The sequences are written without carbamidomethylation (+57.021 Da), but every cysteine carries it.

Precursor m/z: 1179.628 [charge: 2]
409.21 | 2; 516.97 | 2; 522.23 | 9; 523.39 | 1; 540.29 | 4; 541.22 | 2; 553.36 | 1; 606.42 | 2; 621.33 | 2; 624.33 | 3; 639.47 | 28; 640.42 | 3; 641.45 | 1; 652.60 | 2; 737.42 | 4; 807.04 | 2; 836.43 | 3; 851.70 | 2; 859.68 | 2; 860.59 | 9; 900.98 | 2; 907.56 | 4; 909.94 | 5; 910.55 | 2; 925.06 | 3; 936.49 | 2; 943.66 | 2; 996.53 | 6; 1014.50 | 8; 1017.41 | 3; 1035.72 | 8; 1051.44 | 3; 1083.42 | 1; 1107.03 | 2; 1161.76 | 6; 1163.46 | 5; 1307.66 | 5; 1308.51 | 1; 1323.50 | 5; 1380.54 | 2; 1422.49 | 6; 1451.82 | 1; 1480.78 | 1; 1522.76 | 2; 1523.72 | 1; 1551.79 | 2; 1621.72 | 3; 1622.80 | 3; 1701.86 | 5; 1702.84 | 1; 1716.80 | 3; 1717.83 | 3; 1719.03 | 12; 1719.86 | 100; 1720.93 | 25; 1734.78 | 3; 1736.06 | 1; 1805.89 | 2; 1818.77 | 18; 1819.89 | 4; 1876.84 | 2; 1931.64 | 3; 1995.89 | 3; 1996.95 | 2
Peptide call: DPITIVPAEDGSGAGAAVIAALSEK(+6.02) (99%)
PTMs: a heavy SILAC label on K25; Chemical formula: C96[13C]6H170N26O37; Monoisotopic mass: 2357.2421 Da; Backbone bonds with an ion: 12 of 24; Source protein: Hexokinase-1 (HXK1, P04806); Location: 448-472; Observed mass: 2357.241 Da; Order not shown by the fragments: D1-I5, P7-E9, G11-S12, G13-A14, G15-A16, L22-K25
Fragment matches: 522.23 [b5-H2O], 523.39 [b5-H2O isotope], 540.29 [b5], 541.22 [b5 isotope], 553.36 [y5], 606.42 [y6-H2O], 621.33 [b6-H2O], 624.33 [y6], 639.47 [b6], 640.42 [b6 isotope], 737.42 [y7], 836.43 [y8], 860.59 [y19^2], 907.56 [y9], 909.94 [y20^2], 936.49 [b9], 1035.72 [y11], 1051.44 [b10], 1163.46 [y13], 1307.66 [y15], 1308.51 [y15 isotope], 1323.50 [b14], 1522.76 [b17], 1523.72 [b17 isotope], 1621.72 [b18], 1701.86 [y19-H2O], 1716.80 [b19-H2O], 1717.83 [b19-H2O isotope], 1719.86 [y19], 1720.93 [y19 isotope], 1734.78 [b19], 1805.89 [b20], 1818.77 [y20], 1819.89 [y20 isotope], 1876.84 [b21]

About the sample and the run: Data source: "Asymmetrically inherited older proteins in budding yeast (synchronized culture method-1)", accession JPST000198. The origin of the sample is Saccharomyces cerevisiae. The sample: material: daughter cells; treatment: alpha-factor synchronization; time: one cell cycle after G1 release; fraction: fraction 1. Digest: trypsin. The experiment used LTQ Orbitrap as its mass spectrometer. The fragment scans are low resolution (about ±0.5 m/z).